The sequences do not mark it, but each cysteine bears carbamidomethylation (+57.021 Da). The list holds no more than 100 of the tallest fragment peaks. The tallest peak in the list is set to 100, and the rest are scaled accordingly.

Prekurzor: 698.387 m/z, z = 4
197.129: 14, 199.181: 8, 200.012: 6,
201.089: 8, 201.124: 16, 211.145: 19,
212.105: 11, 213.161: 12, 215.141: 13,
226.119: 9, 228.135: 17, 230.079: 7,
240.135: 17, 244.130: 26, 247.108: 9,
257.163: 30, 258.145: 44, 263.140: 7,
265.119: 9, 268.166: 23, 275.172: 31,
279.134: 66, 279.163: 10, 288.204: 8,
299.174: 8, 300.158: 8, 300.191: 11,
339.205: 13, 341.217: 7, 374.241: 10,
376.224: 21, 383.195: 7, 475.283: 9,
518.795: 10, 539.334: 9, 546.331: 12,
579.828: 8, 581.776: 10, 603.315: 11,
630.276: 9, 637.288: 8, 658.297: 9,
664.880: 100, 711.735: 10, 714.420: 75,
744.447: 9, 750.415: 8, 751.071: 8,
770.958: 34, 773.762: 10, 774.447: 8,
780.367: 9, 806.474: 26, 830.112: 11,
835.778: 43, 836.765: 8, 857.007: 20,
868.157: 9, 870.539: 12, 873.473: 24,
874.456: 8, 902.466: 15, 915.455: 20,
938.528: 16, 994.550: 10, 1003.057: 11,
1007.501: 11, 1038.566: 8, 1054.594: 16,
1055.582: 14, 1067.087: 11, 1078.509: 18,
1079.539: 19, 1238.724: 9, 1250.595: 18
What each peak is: 275.17 = y2 +QK, 374.24 = y3 +V, 475.28 = y4 +T, 546.33 = y5 +A, 774.45 = y7 +VE, 579.83 = y10^2 +VRE, 664.88 = y12^2 +GL, 714.42 = y13^2 +V, 770.96 = y14^2 +I, 806.47 = y15^2 +A, 857.01 = y16^2 +T, 938.53 = y17^2 +Y, 1003.06 = y18^2 +E, 1067.09 = y19^2 +K, 711.74 = y19^3, 773.76 = y21^3 +AD, 835.78 = y23^3 +GE, 873.47 = y24^3 +L, 658.30 = b7, 915.46 = b9 +KE, 1078.51 = b10 +Y, 1250.60 = b12 +TA, 257.16 = y2-H2O, 258.15 = y2-NH3, 994.55 = y18-NH3^2, 268.17 = b3-H2O, 581.78 = b11-NH3^2, 197.13 = internal TL-H2O, 201.09 = internal EA, 201.12 = internal TV, 213.16 = internal IV, 215.14 = internal TL, 228.14 = internal VQ, 244.13 = internal DK, 247.11 = internal YT-H2O, 265.12 = internal YT, 300.16 = internal LGE, 341.22 = internal AIVG
Best hit: ATLGEADKEYTAIVGLVREVEATVQK (99%)
Mods: none | Molecular formula: C122H204N32O42 | Matched intensity: 63% | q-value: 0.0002 | Observed mass: 2789.519 Da

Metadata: Peptides were generated by digestion with trypsin. Measured on Q Exactive HF.